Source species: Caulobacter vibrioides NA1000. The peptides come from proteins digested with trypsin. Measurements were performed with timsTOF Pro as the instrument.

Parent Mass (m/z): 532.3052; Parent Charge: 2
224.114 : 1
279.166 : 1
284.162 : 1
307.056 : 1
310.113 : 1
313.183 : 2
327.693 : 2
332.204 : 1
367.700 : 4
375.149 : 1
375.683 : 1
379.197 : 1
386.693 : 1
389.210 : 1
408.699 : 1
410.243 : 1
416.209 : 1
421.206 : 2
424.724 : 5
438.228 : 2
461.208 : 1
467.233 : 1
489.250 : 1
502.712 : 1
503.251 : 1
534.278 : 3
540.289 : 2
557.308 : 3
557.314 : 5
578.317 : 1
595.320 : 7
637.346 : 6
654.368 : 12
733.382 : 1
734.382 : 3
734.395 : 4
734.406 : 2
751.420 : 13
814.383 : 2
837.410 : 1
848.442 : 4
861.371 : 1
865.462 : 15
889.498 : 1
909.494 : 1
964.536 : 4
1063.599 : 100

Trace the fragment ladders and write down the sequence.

Precursor at m/z 532.3052 and 2+, hence neutral mass 1062.596 Da.

y ladder as read from the C-terminus, with water plus a proton (19.018) as the base:
y? 557.314: +538.296 = residues left unassigned
y? 654.368: +97.054 = P
y? 751.420: +97.052 = P
y? 865.462: +114.042 = N
y? 964.536: +99.074 = V
From the final y ion to the full peptide (MH+): 99.07 = V

b ladder from the N-terminus, baseline proton = 1.007:
b? 313.183: +312.176 = residues left unassigned
b? 410.243: +97.060 = P
b? 733.382: +323.139 = maybe H + W; order not shown
b? 889.498: +156.116 = R
Gap from the last b ion to MH+ - H2O: 156.09 = R

From b 733.382, y 557.314 and the neutral mass: 226.09 = maybe E + P; order not shown

Combined: VVNPP[226.09]RR. These steps give only the mass of each gap.

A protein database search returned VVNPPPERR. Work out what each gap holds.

Gap 226.09 -> PE (226.095)
Peptide mass: 1062.593 Da (calculated).

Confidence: 99%
Explained peaks: 279.166 y4^2+, 313.183 b3, 327.693 y5^2+, 367.700 y6-NH3^2+, 410.243 b4, 421.206 int. PPPE, 424.724 y7-NH3^2+, 540.289 y4-NH3, 557.314 y4, 637.346 y5-NH3, 654.368 y5, 733.382 b7, 734.395 y6-NH3, 751.420 y6, 848.442 y7-NH3, 865.462 y7, 889.498 b8, 964.536 y8, 1063.599 parent